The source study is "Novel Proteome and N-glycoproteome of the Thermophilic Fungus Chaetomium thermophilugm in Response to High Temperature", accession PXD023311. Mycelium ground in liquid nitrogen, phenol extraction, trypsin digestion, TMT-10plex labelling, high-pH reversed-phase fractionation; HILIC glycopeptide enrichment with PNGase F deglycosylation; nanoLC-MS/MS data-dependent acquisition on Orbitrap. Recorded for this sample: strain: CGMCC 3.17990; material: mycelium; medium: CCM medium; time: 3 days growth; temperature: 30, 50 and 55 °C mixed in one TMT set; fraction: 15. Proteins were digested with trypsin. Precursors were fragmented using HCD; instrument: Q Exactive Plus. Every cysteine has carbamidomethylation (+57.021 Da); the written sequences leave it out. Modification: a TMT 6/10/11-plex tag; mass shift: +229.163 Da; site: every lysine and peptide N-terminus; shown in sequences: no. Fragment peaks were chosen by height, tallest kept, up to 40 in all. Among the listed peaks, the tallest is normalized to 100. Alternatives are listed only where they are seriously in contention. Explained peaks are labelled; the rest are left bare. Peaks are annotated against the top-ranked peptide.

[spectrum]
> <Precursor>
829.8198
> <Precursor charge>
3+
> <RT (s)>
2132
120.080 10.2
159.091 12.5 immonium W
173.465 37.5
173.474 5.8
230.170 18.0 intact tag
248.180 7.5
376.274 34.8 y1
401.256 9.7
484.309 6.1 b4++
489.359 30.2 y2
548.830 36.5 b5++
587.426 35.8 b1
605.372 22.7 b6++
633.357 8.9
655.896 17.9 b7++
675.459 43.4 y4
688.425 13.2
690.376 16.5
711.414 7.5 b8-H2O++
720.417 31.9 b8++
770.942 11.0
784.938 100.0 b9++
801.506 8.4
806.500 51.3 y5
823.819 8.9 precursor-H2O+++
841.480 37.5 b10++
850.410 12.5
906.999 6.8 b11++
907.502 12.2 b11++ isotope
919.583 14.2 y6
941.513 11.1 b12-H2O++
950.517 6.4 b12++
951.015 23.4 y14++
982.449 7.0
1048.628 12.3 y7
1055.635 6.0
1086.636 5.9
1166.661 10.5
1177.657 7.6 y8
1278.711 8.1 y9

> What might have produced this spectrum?
KPPWELTEEIMSVLK (prob. 0.99)